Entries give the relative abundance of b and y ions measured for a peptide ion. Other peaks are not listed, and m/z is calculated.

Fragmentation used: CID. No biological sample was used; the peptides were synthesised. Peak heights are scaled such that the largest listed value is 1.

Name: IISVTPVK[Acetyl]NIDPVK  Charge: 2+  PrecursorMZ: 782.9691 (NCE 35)
227.175/0.020 = b2
246.181/0.040 = y2
314.207/0.030 = b3
343.234/0.110 = y3
413.276/0.030 = b4
428.250/0.010 = y7 2+
440.779/0.030 = b8 2+
458.261/0.080 = y4
477.785/0.080 = y8 2+
497.800/0.040 = b9 2+
514.324/0.130 = b5
526.311/0.190 = y9 2+
554.342/0.060 = b10 2+
571.345/0.020 = y5
576.835/0.180 = y10 2+
611.376/0.030 = b6
626.369/0.030 = y11 2+
669.885/0.490 = y12 2+
685.388/0.090 = y6
709.916/0.050 = b13 2+
710.445/0.060 = b7
726.427/0.080 = y13 2+
855.493/0.070 = y7
880.550/0.030 = b8
954.562/0.020 = y8
994.593/0.020 = b9
1051.615/1.000 = y9
1107.677/0.080 = b10
1152.662/0.460 = y10
1222.704/0.110 = b11
1251.731/0.040 = y11
1338.763/0.150 = y12
1418.825/0.110 = b13

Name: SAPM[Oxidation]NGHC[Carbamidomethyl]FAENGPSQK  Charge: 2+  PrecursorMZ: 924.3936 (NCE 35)
459.256/0.030 = y4
489.238/0.020 = y9 2+
516.278/0.070 = y5
630.321/0.080 = y6
666.758/0.020 = b12 2+
695.269/0.020 = b13 2+
711.288/0.070 = b7
723.315/0.020 = y13 2+
759.363/0.060 = y7
787.312/0.030 = b15 2+
796.833/0.030 = y14 2+
830.400/0.080 = y8
845.359/1.000 = y15 2+
871.319/0.080 = b8
880.878/0.110 = y16 2+
977.469/0.070 = y9
1018.387/0.020 = b9
1089.424/0.060 = b10
1137.499/0.120 = y10
1218.467/0.090 = b11
1274.558/0.070 = y11
1331.580/0.050 = y12
1332.510/0.060 = b12
1389.531/0.030 = b13
1445.623/0.050 = y13

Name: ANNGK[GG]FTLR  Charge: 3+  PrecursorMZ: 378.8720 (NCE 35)
175.119/0.070 = y1
186.087/0.160 = b2
195.129/0.060 = y3 2+
268.663/0.480 = y4 2+
288.203/0.270 = y2
300.130/0.630 = b3
357.152/0.150 = b4
389.251/0.740 = y3
418.243/0.240 = y6 2+
424.206/0.090 = b7 2+
475.264/0.510 = y7 2+
480.749/0.020 = b8 2+
532.286/0.110 = y8 2+
536.319/1.000 = y4
599.290/0.120 = b5
746.358/0.020 = b6

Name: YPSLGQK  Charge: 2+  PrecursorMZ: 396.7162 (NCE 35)
147.113/0.050 = y1
223.142/0.040 = y4 2+
261.123/0.580 = b2
266.658/0.010 = y5 2+
275.171/0.140 = y2
315.184/0.020 = y6 2+
332.193/0.110 = y3
348.155/0.020 = b3
461.239/0.100 = b4
518.261/0.150 = b5
532.309/1.000 = y5
629.362/0.040 = y6
646.320/0.030 = b6

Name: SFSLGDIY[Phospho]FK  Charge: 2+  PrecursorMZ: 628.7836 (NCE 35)
235.108/0.190 = b2
294.181/0.070 = y2
322.140/0.150 = b3
435.224/0.070 = b4
468.217/0.020 = y7 2+
492.245/0.040 = b5
511.733/0.330 = y8 2+
537.211/0.310 = y3
585.268/0.040 = y9 2+
607.272/0.080 = b6
650.295/0.150 = y4
720.356/0.090 = b7
765.322/0.220 = y5
822.343/1.000 = y6
935.427/0.290 = y7
963.386/0.050 = b8
1022.459/0.790 = y8
1110.454/0.030 = b9

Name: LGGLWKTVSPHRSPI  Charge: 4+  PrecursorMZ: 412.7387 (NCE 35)
229.155/0.030 = y2
353.703/0.020 = y6 2+
397.219/0.020 = y7 2+
436.579/0.010 = y11 3+
474.273/0.020 = y12 3+
493.281/0.170 = y13 3+
497.277/0.030 = y9 2+
506.284/0.100 = b14 3+
512.288/1.000 = y14 3+
561.325/0.020 = y10 2+
654.365/0.020 = y11 2+

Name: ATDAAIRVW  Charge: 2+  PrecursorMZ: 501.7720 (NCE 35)
173.092/0.110 = b2
205.097/0.330 = y1
288.119/0.160 = b3
304.166/0.370 = y2
350.193/0.030 = b7 2+
359.156/0.300 = b4
399.727/0.050 = b8 2+
415.730/0.080 = y7 2+
430.193/0.610 = b5
460.267/0.740 = y3
466.253/0.050 = y8 2+
543.277/0.390 = b6
573.351/1.000 = y4
644.388/0.660 = y5
699.378/0.490 = b7
715.425/0.200 = y6
798.447/0.940 = b8
830.452/0.460 = y7

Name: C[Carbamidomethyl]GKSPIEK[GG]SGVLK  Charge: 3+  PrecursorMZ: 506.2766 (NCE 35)
147.113/0.120 = y1
173.581/0.070 = b3 2+
180.136/0.030 = y3 2+
208.647/0.010 = y4 2+
217.097/0.060 = b4 2+
218.059/0.050 = b2
252.163/0.130 = y5 2+
260.197/0.350 = y2
265.623/0.170 = b5 2+
322.165/0.160 = b6 2+
346.154/0.110 = b3
359.265/0.170 = y3
373.232/0.420 = y6 2+
386.687/0.270 = b7 2+
416.287/0.500 = y4
433.186/0.260 = b4
437.753/0.360 = y7 2+
494.295/1.000 = y8 2+
530.239/0.180 = b5
542.822/0.180 = y9 2+
551.271/0.230 = b9 2+
579.782/0.250 = b10 2+
586.338/0.200 = y10 2+
629.316/0.450 = b11 2+
643.323/0.710 = b6
650.385/0.200 = y11 2+
678.896/0.150 = y12 2+
685.858/0.710 = b12 2+
745.457/0.690 = y6
772.366/0.210 = b7
874.499/0.380 = y7
987.583/0.020 = y8
1014.504/0.020 = b8
1101.536/0.010 = b9

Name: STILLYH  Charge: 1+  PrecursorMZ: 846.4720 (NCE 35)
302.171/0.177 = b3
319.140/1.000 = y2
415.255/0.424 = b4
432.224/0.529 = y3
528.339/0.824 = b5
545.308/0.388 = y4
658.392/0.165 = y5
691.403/0.612 = b6

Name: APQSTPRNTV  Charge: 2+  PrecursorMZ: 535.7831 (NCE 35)
169.097/0.040 = b2
293.669/0.030 = y5 2+
297.156/0.050 = b3
384.188/0.110 = b4
426.720/0.020 = b8 2+
451.738/0.180 = y8 2+
477.244/0.240 = b9 2+
485.235/0.230 = b5
489.278/0.030 = y4
500.265/1.000 = y9 2+
586.331/0.900 = y5
687.378/0.210 = y6
738.389/0.090 = b7
774.410/0.490 = y7
852.432/0.020 = b8
902.469/0.220 = y8